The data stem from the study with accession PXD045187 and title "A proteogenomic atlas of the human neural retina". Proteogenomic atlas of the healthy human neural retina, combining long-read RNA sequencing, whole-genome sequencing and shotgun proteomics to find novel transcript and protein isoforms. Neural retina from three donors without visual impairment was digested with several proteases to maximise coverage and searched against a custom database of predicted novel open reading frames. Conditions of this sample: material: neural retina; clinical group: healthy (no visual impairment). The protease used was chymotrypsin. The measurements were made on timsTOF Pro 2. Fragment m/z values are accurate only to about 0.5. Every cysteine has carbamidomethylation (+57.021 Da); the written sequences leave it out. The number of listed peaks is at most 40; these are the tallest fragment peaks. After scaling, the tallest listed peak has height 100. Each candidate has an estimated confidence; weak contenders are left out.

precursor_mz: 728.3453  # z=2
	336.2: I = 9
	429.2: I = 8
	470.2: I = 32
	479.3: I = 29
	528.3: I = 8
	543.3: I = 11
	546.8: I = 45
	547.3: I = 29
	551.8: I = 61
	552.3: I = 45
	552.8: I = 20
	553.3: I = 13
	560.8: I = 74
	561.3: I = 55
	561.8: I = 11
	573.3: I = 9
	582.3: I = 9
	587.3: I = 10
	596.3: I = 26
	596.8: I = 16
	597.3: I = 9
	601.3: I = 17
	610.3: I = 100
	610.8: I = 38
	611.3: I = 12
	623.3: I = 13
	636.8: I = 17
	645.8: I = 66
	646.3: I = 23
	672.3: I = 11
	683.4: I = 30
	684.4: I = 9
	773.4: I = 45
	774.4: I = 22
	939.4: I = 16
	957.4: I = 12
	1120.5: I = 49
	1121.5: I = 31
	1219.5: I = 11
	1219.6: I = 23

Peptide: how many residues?
Peptide length = 13 residues.

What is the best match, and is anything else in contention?
DQGNRTTPSYVAF [0.99]

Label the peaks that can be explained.
336.2,y3
683.4,y6
672.3,b6
773.4,b7
957.4,b9
479.3,b9^2+
1120.5,b10
560.8,b10^2+
1219.6,b11
610.3,b11^2+
645.8,b12^2+
939.4,b9-H2O
543.3,a5
684.4,y6 M+1
774.4,b7 M+1
1121.5,b10 M+1

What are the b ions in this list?
b6, b7, b9, b10, b11 and b12.

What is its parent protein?
Heat shock-related 70 kDa protein 2 (HSPA2, P54652), residues 33 to 45; number of other genes with the same peptide: 5.

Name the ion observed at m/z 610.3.
The signal at m/z 610.3 corresponds to b11^2+, namely the first 11 residues (DQGNRTTPSYV), charge 2+.

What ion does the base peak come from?
The identity of the m/z 610.3 peak is b11^2+: the first 11 residues (DQGNRTTPSYV), charge 2+.